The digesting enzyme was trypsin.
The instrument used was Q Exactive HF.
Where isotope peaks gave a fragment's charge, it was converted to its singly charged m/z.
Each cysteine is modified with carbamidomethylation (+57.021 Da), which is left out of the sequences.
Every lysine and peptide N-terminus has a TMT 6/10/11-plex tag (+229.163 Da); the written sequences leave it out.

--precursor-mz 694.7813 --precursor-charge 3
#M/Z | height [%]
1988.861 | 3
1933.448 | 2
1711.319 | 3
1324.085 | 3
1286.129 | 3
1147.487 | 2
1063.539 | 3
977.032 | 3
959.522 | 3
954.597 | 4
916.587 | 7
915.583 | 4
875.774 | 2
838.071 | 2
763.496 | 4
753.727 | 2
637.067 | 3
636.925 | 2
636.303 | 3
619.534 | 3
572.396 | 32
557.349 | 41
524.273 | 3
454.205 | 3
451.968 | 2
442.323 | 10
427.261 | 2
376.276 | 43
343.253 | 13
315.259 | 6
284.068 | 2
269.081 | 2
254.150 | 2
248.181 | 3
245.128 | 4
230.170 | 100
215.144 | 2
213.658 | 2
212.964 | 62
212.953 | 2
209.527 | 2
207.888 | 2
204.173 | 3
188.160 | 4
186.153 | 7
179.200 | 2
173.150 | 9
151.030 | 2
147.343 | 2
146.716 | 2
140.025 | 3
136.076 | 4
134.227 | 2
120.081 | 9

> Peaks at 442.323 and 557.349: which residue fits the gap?
The step is 115.026; aspartate (D) has residue mass 115.027 and matches it.

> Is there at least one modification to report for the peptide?
Modifications to report: none.

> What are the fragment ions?
376.276 = y1, 572.396 = y3, 915.583 = y6, 636.925 = y7(2+), 763.496 = y10(2+), 343.253 = b1, 442.323 = b2, 557.349 = b3, 315.259 = a1, 254.150 = int PGV, 120.081 = Imm-F, 230.170 = tag ion

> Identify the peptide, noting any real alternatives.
{"LVDPGVKPFVPVK": 0.99}